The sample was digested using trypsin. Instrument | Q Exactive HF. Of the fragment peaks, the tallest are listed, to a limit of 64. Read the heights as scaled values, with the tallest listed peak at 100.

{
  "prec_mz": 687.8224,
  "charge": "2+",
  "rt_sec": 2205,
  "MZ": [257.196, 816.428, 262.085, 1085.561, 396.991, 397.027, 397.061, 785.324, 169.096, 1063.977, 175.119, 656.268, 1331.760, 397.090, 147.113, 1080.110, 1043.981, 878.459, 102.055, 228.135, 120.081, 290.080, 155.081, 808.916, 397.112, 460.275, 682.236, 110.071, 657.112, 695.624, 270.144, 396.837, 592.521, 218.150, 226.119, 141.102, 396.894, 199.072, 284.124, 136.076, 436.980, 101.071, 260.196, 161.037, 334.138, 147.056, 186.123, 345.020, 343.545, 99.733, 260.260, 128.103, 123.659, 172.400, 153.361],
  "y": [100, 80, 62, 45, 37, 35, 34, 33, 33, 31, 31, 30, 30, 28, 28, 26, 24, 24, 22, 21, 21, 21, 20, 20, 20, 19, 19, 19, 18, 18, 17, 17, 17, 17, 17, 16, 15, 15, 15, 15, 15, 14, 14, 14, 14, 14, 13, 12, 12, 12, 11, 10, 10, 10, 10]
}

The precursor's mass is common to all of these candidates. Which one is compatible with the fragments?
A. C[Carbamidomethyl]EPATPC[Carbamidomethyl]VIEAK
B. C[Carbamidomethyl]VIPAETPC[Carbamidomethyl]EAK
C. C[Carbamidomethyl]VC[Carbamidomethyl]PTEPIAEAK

A. Per candidate, the matched b and y ions number 7 for A, 2 for B and 2 for C.

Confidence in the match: high
Fragment ions:
* 102.06 = immonium E
* 147.11 = y1
* 218.15 = y2
* 262.09 = a2
* 270.14 = int PAT
* 290.08 = b2
* 460.28 = y4
* 656.27 = b6
* 816.43 = y7
* 1085.56 = y10